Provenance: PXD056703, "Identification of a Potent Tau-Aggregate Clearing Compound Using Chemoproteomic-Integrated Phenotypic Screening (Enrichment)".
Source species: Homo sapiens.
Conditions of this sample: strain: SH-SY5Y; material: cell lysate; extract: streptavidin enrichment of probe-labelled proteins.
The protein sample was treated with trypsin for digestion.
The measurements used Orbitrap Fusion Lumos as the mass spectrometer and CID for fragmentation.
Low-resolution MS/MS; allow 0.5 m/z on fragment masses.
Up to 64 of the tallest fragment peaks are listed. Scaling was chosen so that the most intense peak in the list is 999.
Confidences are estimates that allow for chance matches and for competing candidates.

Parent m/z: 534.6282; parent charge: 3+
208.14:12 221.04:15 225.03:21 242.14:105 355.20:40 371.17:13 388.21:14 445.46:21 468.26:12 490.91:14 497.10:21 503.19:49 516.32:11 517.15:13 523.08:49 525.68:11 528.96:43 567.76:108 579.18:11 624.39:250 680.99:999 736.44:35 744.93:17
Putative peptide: LQLLEDDK[TMT6plex]ENR, probability 99%
Mods: a TMT 6/10/11-plex tag on K8 | Monoisotopic mass: 1600.8623 Da | Mass error: +0.3 ppm | Intensity explained: 87% | Cleavages seen: 5 of 10 | Protein match: Poly [ADP-ribose] polymerase 1 (PARP1, P09874) | Location: 572-582 | Protein's organism: Homo sapiens | Measured neutral mass: 1600.863 Da | Residues whose order the peaks leave open: D6-R11
What each peak is: 225.03: b2-NH3; 242.14: b2; 355.20: b3; 497.10: y10 3+; 503.19: y6 2+; 528.96: precursor-H2O 3+; 567.76: y7 2+; 624.39: y8 2+; 680.99: y9 2+